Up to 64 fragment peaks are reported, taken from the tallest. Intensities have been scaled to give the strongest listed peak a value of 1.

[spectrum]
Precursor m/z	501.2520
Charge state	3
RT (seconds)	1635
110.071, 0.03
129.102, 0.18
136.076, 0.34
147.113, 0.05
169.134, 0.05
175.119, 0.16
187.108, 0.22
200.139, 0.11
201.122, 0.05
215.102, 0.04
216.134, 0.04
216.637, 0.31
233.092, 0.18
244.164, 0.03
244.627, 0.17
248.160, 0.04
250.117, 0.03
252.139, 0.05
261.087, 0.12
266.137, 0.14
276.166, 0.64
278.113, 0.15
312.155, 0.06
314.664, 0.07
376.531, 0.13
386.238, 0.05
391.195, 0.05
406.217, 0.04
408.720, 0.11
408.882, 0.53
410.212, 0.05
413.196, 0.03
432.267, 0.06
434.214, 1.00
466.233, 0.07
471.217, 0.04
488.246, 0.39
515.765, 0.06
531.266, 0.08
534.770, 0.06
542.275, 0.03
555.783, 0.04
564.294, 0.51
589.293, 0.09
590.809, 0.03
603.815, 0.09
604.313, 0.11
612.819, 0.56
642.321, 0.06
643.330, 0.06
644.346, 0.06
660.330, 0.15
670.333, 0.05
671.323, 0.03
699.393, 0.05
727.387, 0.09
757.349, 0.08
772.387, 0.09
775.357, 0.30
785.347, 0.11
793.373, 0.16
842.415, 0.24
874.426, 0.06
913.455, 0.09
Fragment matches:
ion	m/z
y1 +R	175.119
y2 +T	276.166
y3 +D	391.195
y4 +P	488.246
y4++	244.627
y5 +T	589.293
y6 +A	660.330
y7 +D	775.357
y8 +V	874.426
y10++ +PP	534.770
b3 +RYN	434.214
b4 +P	531.266
b4++	266.137
b5++ +P	314.664
b6 +V	727.387
b7 +D	842.415
b8 +A	913.455
y4-NH3	471.217
y6-H2O	642.321
y7-H2O	757.349
b7-NH3++	413.196
a3	406.217
a6	699.393
internal-VD-CO	187.108
internal-VD	215.102
internal-YN-CO	250.117
internal-YN	278.113
internal-PVD	312.155
immonium Y	136.076
Top hit: RYNPPVDATPDTR
Probability correct: 99%
Modifications: none | Elemental formula: C64H100N20O22 | Theoretical neutral mass: 1500.7321 Da | Precursor error: +1.4 ppm | Share of listed intensity explained: 54% | From protein: DDB1- and CUL4-associated factor 11 (DCAF11, Q8TEB1) | Protein positions: 90-102 | Organism: Homo sapiens | Order not shown by the fragments: R1-N3

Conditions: Sample: Homo sapiens. Acquired with HCD fragmentation.